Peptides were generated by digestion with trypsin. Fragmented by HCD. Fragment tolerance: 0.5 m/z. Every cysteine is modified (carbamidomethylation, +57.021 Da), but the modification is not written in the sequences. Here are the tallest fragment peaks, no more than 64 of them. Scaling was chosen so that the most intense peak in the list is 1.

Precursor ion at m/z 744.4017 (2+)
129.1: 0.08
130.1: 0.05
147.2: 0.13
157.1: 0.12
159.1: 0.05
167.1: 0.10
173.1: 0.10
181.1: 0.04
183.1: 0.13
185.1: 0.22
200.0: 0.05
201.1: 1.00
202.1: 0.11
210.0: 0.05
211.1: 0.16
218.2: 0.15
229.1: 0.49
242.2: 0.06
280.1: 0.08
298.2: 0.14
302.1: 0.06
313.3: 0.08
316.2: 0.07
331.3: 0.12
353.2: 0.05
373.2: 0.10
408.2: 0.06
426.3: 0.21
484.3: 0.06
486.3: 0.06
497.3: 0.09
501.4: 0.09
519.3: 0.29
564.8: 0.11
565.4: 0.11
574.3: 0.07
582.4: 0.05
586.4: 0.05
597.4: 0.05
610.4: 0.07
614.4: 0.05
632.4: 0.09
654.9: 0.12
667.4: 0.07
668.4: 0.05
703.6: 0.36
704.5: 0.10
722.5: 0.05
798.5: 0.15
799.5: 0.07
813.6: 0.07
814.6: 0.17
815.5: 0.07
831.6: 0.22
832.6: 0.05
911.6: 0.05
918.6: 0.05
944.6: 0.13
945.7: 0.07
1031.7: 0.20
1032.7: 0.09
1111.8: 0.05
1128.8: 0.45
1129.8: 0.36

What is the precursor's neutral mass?
From (m/z − 1.00728) × 2 we get 1486.789 Da.

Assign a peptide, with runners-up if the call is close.
EVMPSIQALGMLAK
Est. probability: 0.99
Alternative assignments: none close

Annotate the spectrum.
{"y1-H2O": 129.1, "y1": 147.2, "a2": 201.1, "b2-H2O": 211.1, "y2": 218.2, "b2": 229.1, "y3-H2O": 313.3, "y3": 331.3, "y5-H2O": 501.4, "y5": 519.3, "y11++": 564.8, "y6-H2O": 614.4, "y6": 632.4, "y7": 703.6, "y7 M+1": 704.5, "y8-H2O": 813.6, "y8-NH3": 814.6, "y8-NH3 M+1": 815.5, "y8": 831.6, "y8 M+1": 832.6, "y9": 944.6, "y9 M+1": 945.7, "y10": 1031.7, "y10 M+1": 1032.7, "y11": 1128.8, "y11 M+1": 1129.8}

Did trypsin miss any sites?
No, none.